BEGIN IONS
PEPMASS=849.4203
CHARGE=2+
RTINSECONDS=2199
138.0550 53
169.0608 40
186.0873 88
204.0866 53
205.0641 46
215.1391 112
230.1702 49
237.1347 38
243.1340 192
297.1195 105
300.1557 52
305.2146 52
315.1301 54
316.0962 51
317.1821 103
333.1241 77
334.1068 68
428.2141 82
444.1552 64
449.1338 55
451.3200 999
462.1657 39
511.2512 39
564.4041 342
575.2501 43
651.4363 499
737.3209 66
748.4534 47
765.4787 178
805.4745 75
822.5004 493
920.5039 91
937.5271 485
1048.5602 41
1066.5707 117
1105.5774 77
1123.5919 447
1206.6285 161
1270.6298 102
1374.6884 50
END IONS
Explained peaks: 451.3200 y1 +K[+304.2071], 564.4041 y2 +I, 651.4363 y3 +S, 765.4787 y4 +N, 822.5004 y5 +G, 937.5271 y6 +D, 1066.5707 y7 +E, 1123.5919 y8 +G, 1270.6298 y9 +M[+15.9949], 243.1340 b2 +LE, 300.1557 b3 +G, 428.2141 b4 +Q, 575.2501 b5 +M[+15.9949], 748.4534 y4-NH3, 805.4745 y5-NH3, 920.5039 y6-NH3, 1048.5602 y7-H2O, 1105.5774 y8-H2O, 1206.6285 y9-CH4SO, 511.2512 b5-CH4SO, 215.1391 a2, 186.0873 internal GQ, 205.0641 internal M[+15.9949]G, 297.1195 internal EGQ-H2O, 315.1301 internal EGQ, 316.0962 internal M[+15.9949]GE-H2O, 333.1241 internal GQM[+15.9949], 334.1068 internal M[+15.9949]GE, 449.1338 internal M[+15.9949]GED, 462.1657 internal EGQM[+15.9949], 305.2146 cleaved tag
Candidate peptides: {"LEGQM[+15.9949]GEDGNSIK[+304.2071]": "high"}
Mods: oxidation on M5 and a TMTpro tag on K13
Theoretical neutral mass: 1696.8263 Da
Error: -0.1 ppm
Share of listed intensity explained: 91%
Backbone bonds with an ion: 11 of 12
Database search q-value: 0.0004
Protein: Neural cell adhesion molecule 1 (Ncam1, P13596)
Species: Rattus norvegicus
Order taken from the database: L1-E2

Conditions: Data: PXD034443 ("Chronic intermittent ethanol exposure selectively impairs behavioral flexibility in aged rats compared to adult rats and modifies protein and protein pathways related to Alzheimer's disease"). The analysed material came from Rattus norvegicus. Conditions of this sample: material: hippocampus; time: young adult (8 weeks old at start); tmt mix: ethanol gavage and water gavage rats; fraction: 4. Protein cleavage by trypsin. The instrument in this experiment was Q Exactive HF.